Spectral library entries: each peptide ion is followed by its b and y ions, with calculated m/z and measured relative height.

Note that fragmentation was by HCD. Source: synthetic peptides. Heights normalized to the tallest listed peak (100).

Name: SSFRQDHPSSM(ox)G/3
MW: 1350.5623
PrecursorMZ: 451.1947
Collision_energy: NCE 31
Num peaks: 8
175.071 13 b2
361.167 8 b6++
429.696 54 b7++
478.223 11 b8++
521.739 25 b9++
565.255 28 b10++
721.326 100 b6
858.385 96 b7

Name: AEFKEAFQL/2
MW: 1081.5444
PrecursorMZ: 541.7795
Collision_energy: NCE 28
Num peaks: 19
132.102 41 y1
201.087 100 b2
260.160 20 y2
338.669 3 b6++
348.155 11 b3
407.229 5 y3
412.203 10 b7++
441.740 1 y7++
476.250 29 b4
478.266 1 y4
506.261 1 y8++
605.293 13 b5
607.309 1 y5
676.330 40 b6
735.404 9 y6
823.398 51 b7
882.472 30 y7
951.457 13 b8
1011.515 1 y8

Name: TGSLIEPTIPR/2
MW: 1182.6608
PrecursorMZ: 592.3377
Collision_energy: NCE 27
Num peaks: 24
159.076 7 b2
175.119 1 y1
246.108 23 b3
272.172 17 y2
292.182 3 y5++
356.703 1 y6++
359.193 23 b4
385.256 1 y3
413.245 2 y7++
469.787 1 y8++
472.277 13 b5
486.303 2 y4
513.303 1 y9++
541.814 1 y10++
583.356 100 y5
601.319 7 b6
698.372 1 b7
712.399 86 y6
799.420 1 b8
825.483 56 y7
912.504 1 b9
938.567 8 y8
1025.599 4 y9
1082.620 1 y10

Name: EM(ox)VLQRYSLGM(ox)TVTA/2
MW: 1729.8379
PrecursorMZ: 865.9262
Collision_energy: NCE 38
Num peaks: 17
191.103 66 y2
277.085 100 b2
290.171 2 y3
376.154 41 b3
468.734 2 b7++
489.238 9 b4
512.250 6 b8++
597.303 7 b10++
617.296 2 b5
773.397 15 b6
936.461 13 b7
1023.493 20 b8
1114.556 4 y10
1136.577 18 b9
1193.598 19 b10
1242.615 4 y11
1340.634 5 b11

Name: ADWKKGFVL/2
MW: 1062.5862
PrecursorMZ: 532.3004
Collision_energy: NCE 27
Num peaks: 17
132.102 12 y1
187.071 16 b2
231.170 12 y2
315.174 3 b5++
373.151 4 b3
378.239 1 y3
439.268 100 y7++
466.753 35 b8++
496.782 20 y8++
563.355 12 y5
629.341 4 b5
686.362 4 b6
691.450 19 y6
833.430 13 b7
877.529 14 y7
932.499 11 b8
992.556 2 y8

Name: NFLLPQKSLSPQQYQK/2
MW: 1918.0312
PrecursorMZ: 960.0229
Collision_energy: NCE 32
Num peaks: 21
147.113 6 y1
262.119 59 b2
275.171 7 y2
375.203 100 b3
438.235 9 y3
488.287 7 b4
566.293 6 y4
603.828 2 y10++
716.383 29 y12++
772.925 8 y13++
791.405 37 y6
878.437 21 y7
903.001 2 y15++
991.521 6 y8
1078.553 22 y9
1128.641 5 b10
1206.648 14 y10
1334.706 4 y11
1353.753 2 b12
1431.759 88 y12
1544.843 9 y13

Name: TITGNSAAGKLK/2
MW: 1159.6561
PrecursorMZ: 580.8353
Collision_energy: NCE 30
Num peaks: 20
147.113 14 y1
215.139 43 b2
260.197 4 y2
316.187 6 b3
388.292 1 y3
394.735 2 y8++
423.246 3 y9++
445.313 6 y4
473.769 42 y10++
487.251 1 b5
516.350 10 y5
530.311 6 y11++
574.283 1 b6
587.388 8 y6
674.420 10 y7
716.357 3 b8
788.462 8 y8
845.484 24 y9
901.474 1 b10
946.532 100 y10

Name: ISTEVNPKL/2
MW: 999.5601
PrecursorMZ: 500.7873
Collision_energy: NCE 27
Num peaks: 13
132.102 18 y1
201.123 35 b2
260.197 14 y2
357.250 30 y3
400.729 5 y7++
435.240 9 b8++
444.245 12 y8++
471.293 13 y4
570.361 46 y5
699.404 22 y6
800.451 84 y7
869.473 12 b8
887.483 100 y8

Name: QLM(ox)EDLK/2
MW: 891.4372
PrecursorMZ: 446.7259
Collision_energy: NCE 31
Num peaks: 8
147.113 66 y1
242.150 4 b2
260.197 100 y2
326.155 10 y5++
375.224 13 y3
504.266 32 y4
651.302 32 y5
764.386 11 y6

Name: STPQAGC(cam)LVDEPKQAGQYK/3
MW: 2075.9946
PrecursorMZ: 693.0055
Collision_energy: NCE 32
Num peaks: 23
147.113 17 y1
189.087 21 b2
286.140 4 b3
310.176 15 y2
460.253 28 y8++
495.256 8 y4
524.775 5 y9++
566.293 12 y5
582.288 7 y10++
631.822 17 y11++
688.364 8 y12++
692.332 38 b13++
694.352 8 y6
768.380 10 y13++
796.891 48 y14++
832.409 100 y15++
896.438 37 y16++
914.440 9 b9
919.500 32 y8
944.965 62 y17++
1048.542 13 y9
1163.569 18 y10
1262.638 7 y11

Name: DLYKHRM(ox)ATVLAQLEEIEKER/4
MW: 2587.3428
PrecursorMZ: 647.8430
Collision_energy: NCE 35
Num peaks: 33
175.119 100 y1
216.632 5 y3++
229.118 35 b2
281.153 4 y4++
304.162 13 y2
337.695 14 y5++
392.182 4 b3
402.217 12 y6++
432.257 30 y3
466.738 8 y7++
472.587 4 b12+++
515.273 3 b13+++
516.258 8 b8++
523.280 14 y8++
561.299 52 y4
566.782 7 b9++
616.316 31 b10++
622.828 5 y10++
672.858 40 b11++
674.383 64 y5
679.370 8 y11++
690.365 11 y17+++
708.377 46 b12++
733.063 8 y18+++
772.406 54 b13++
779.428 8 y13++
803.426 41 y6
814.946 4 y14++
828.948 7 b14++
893.469 5 b15++
932.468 33 y7
957.991 8 b16++
1045.552 12 y8

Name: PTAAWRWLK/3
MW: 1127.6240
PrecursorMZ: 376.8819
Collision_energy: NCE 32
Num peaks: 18
147.113 57 y1
199.108 16 b2
260.197 11 y2
270.145 6 b3
341.182 5 b4
342.185 20 b6++
394.732 12 y5++
430.250 38 y6++
435.224 4 b7++
446.276 9 y3
465.769 40 y7++
516.293 30 y8++
602.377 23 y4
683.362 11 b6
788.457 58 y5
859.494 100 y6
869.442 4 b7
930.531 20 y7

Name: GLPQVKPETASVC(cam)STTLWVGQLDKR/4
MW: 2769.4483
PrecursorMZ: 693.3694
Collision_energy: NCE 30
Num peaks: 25
171.113 25 b2
175.119 15 y1
303.214 38 y2
408.240 4 y7++
501.280 22 y8++
521.936 9 y13+++
557.822 5 y9++
608.346 8 y10++
658.870 8 y11++
659.383 22 y5
684.346 19 y18+++
684.353 19 b13++
702.386 35 y12++
716.405 59 y6
716.697 15 y19+++
782.401 100 y13++
815.473 43 y7
831.935 16 y14++
835.104 6 y22+++
867.455 59 y23+++
875.451 39 y15++
910.970 18 y16++
1001.553 42 y8
1074.541 26 y19++
1114.637 7 y9